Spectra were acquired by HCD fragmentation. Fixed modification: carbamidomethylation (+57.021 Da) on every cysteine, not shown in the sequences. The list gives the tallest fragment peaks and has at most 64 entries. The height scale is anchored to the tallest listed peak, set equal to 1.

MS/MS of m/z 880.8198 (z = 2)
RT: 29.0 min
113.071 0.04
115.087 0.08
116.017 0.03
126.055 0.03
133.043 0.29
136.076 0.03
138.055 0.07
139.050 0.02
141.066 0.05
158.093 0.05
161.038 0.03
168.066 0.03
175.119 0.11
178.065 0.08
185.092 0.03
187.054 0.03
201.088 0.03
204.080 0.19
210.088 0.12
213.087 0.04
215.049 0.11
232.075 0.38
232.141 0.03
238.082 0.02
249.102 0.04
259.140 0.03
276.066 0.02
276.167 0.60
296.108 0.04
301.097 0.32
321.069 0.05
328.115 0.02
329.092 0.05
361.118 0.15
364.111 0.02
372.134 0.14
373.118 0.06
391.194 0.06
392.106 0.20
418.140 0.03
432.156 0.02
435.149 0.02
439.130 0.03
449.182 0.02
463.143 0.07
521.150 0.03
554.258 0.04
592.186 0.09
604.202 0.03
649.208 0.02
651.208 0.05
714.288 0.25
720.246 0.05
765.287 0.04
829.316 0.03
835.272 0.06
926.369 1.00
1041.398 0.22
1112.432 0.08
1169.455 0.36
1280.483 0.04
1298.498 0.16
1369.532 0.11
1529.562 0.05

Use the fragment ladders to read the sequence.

The neutral mass is 1759.625 Da for the 2+ precursor at m/z 880.8198.

Reading the y ions from the C-terminus, with water plus a proton (19.018) as the start:
y1 175.119: +156.101 = R
y2 276.167: +101.048 = T
y3 391.194: +115.027 = D
y4 554.258: +163.064 = Y
y5 714.288: +160.030 = C(+57.02)
y6 829.316: +115.028 = D
y7 926.369: +97.053 = P
y8 1041.398: +115.029 = D
y9 1112.432: +71.034 = A
y10 1169.455: +57.023 = G
y11 1298.498: +129.043 = E
y12 1369.532: +71.034 = A
y13 1529.562: +160.030 = C(+57.02)
What remains between the final y ion and the whole peptide (MH+)? 231.07 = tentatively A + C(+57.02), order unknown

Here is the b series, read from the N-terminus and starting from a proton (1.007):
b2 232.075: +231.068 = tentatively A + C(+57.02), order unknown
b3 392.106: +160.031 = C(+57.02)
b4 463.143: +71.037 = A
b5 592.186: +129.043 = E
b6 649.208: +57.022 = G
b7 720.246: +71.038 = A
b8 835.272: +115.026 = D

Combined: {231.068}CAEGADPDCYDTR. These steps give only the mass of each gap.

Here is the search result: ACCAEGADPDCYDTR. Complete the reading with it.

231.068 = AC[Carbamidomethyl] (calculated 231.068)
The peptide's calculated mass is 1759.624 Da.

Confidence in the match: very high, 99%
Interpreted peaks: 133.043 -> imm C(cam); 136.076 -> imm Y; 158.093 -> y1-NH3; 175.119 -> y1; 185.092 -> DP-CO internal; 201.088 -> AE internal; 204.080 -> a2; 213.087 -> DP internal; 232.075 -> b2; 259.140 -> y2-NH3; 276.066 -> DC internal; 276.167 -> y2; 321.069 -> CC internal; 328.115 -> DPD internal; 361.118 -> CAE internal; 364.111 -> a3; 373.118 -> PDC internal; 391.194 -> y3; 392.106 -> b3; 418.140 -> CAEG internal; 435.149 -> a4; 439.130 -> DCY internal; 463.143 -> b4; 521.150 -> CCAE internal; 554.258 -> y4; 592.186 -> b5; 649.208 -> b6; 651.208 -> PDCYD internal; 714.288 -> y5; 720.246 -> b7; 765.287 -> y13²⁺; 829.316 -> y6; 835.272 -> b8; 926.369 -> y7; 1041.398 -> y8; 1112.432 -> y9; 1169.455 -> y10; 1280.483 -> y11-H2O; 1298.498 -> y11; 1369.532 -> y12; 1529.562 -> y13